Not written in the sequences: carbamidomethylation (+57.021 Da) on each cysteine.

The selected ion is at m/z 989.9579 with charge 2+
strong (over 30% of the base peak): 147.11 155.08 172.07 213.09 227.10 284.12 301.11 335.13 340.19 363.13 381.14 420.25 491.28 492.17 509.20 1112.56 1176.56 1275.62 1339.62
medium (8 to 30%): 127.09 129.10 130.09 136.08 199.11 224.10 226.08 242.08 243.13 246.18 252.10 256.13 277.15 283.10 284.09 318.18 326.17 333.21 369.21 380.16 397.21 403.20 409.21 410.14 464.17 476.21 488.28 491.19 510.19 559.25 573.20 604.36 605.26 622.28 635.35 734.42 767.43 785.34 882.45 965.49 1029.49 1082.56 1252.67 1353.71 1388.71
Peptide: ENGPELYFM[+15.9949]DYLASSVK
Est. probability: 99%
Other contenders: none found
Precursor mass error: -0.9 ppm; Matched intensity: 56%; Backbone bonds with an ion: 12 of 16; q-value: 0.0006
Ion assignments: 129.10 (y1-H2O), 130.09 (y1-NH3), 136.08 (Imm-Y), 147.11 (y1), 226.08 (b2-H2O), 246.18 (y2), 283.10 (b3-H2O), 284.09 (b3-NH3), 284.12 (int GPE), 301.11 (b3), 333.21 (y3), 340.19 (int PEL), 380.16 (b4-H2O), 381.14 (b4-NH3), 397.21 (int GPEL), 410.14 (int FM[+15.9949]D), 420.25 (y4), 491.28 (y5), 509.20 (b5-H2O), 573.20 (int YFM[+15.9949]D), 604.36 (y6), 622.28 (b6-H2O), 767.43 (y7), 785.34 (b7-H2O), 882.45 (y8), 965.49 (y9-CH4SO), 1029.49 (y9), 1112.56 (y10-CH4SO), 1176.56 (y10), 1275.62 (y11-CH4SO), 1339.62 (y11), 1388.71 (y12-CH4SO)

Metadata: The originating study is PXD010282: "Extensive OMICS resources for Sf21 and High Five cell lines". Organisms in this study: Spodoptera frugiperda and Trichoplusia ni. Sample details: strain: Sf21; material: cells; extract: tryptic peptides, high pH reversed-phase prefractionated; method: MaxQuant Andromeda peak list, HCD FTMS. Proteins were cut into peptides with trypsin. The peak lists were processed by MaxQuant, which moves fragments of known charge to their 1+ m/z.